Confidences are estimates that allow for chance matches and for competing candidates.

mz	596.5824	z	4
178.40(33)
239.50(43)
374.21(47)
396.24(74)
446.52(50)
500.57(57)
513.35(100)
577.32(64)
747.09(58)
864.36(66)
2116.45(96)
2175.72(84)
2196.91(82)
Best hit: RGYSLVSGGTDTHLVLVDLRPK (prob. 60%); or anything else (prob. 40%)
Observed mass: 2382.300 Da
Fragment ions: {"513.35": "y(4)", "577.32": "b(5)"}

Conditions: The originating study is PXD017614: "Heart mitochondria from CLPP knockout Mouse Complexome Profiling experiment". Derived from Mus musculus. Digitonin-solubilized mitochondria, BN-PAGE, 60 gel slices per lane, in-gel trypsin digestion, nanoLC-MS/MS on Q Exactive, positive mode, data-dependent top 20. Experimental condition: material: heart mitochondria; extract: digitonin, BN-PAGE gel slices. Proteolytic enzyme: trypsin. The mass spectrometer was Q Exactive. These are deconvoluted peaks, so an ion of higher charge, the precursor included, can appear at its 1+ m/z.